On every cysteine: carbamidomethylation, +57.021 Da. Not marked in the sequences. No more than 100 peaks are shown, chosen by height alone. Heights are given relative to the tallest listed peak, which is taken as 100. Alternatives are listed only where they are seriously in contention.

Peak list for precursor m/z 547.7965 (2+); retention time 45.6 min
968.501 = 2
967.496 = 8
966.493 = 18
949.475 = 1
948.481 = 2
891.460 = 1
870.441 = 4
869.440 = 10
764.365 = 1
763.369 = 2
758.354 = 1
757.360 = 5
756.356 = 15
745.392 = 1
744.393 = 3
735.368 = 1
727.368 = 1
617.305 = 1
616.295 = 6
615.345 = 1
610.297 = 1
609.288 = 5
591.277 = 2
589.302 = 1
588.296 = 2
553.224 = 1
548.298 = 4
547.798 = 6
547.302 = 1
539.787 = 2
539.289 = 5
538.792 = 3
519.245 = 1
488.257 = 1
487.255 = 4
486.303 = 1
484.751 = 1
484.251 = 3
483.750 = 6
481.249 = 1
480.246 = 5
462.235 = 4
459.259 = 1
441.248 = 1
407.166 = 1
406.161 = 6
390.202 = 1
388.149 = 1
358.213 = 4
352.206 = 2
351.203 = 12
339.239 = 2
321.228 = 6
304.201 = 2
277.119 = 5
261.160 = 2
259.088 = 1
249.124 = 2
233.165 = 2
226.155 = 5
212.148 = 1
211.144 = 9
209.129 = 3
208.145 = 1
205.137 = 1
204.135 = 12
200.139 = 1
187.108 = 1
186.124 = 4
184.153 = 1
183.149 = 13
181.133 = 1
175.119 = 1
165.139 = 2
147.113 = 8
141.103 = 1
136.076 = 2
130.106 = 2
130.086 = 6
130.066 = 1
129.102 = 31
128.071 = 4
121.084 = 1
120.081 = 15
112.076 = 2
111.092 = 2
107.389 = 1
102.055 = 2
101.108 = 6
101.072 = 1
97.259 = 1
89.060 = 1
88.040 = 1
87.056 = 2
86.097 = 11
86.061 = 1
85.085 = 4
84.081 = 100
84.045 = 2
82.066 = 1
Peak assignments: K-NH3 immonium at 84.081 | y(1)-H2O at 129.102 | y(8) at 966.493 | y(6) at 756.356 | F immonium at 120.081 | int. PL-CO at 183.149 | y(2) at 204.135 | y(3) at 351.203 | L/I immonium at 86.097 | y(7) at 869.440 | int. PL at 211.144 | y(8) 13C at 967.496 | y(1) at 147.113 | y(1)-NH3 at 130.086 | int. FEE at 406.161 | precursor 2+ at 547.798 | a(1) at 101.108 | y(8) 2+ at 483.750 | int. PLFEE at 616.295 | b(3)-H2O at 321.228 | y(5) at 609.288 | y(6) 13C at 757.360 | y(4) at 480.246 | int. FE at 277.119 | b(2) at 226.155 | precursor-NH3 2+ at 539.289 | precursor 2+ 13C at 548.298 | int. PLF at 358.213 | y(2)-H2O at 186.124 | y(7) 13C at 870.441 | int. PLFE at 487.255 | K-NH3 immonium 13C at 85.085 | y(4)-H2O at 462.235 | y(8) 2+ 13C at 484.251 | precursor-H2O 2+ at 538.792 | b(2)-NH3 at 209.129 | b(6) at 744.393 | b(3) at 339.239 | int. PLFEEF at 763.369 | int. LF-CO at 233.165 | b(8) at 948.481 | y(3) 13C at 352.206 | precursor-NH3 2+ 13C at 539.787 | E immonium at 102.055 | y(8) 13C2 at 968.501 | int. LF at 261.160 | y(5)-H2O at 591.277 | y(1)-H2O 13C at 130.106 | E-H2O immonium at 84.045 | int. FE-CO at 249.124 | int. LFEE at 519.245 | int. PL-CO 13C at 184.153 | b(6) 13C at 745.392 | y(5) 13C at 610.297 | y(2)-NH3 at 187.108 | b(2)-H2O at 208.145 | y(4) 13C at 481.249 | int. LFE at 390.202 | int. FEE 13C at 407.166 | int. FEE-H2O at 388.149 | b(7) at 891.460 | F immonium 13C at 121.084 | int. PL 13C at 212.148 | b(6)-NH3 at 727.368 | int. PLFE 13C at 488.257 | b(4) at 486.303 | y(2) 13C at 205.137 | b(5) at 615.345 | y(8) 2+ 13C2 at 484.751
Shortlist: {"KPLFEEFGK": 0.99}
Chemical formula: C53H79N11O14; Calculated monoisotopic mass: 1093.5808 Da; Intensity explained: 91%; Protein match: CUGBP Elav-like family member 4 (CELF4, Q9BZC1); Location: 71-79; Organism: Homo sapiens; Specificity: one end was not made by the enzyme

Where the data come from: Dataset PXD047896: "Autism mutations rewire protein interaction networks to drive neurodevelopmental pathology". Sample from Homo sapiens. Digested with trypsin. MS2 fragmentation method: HCD.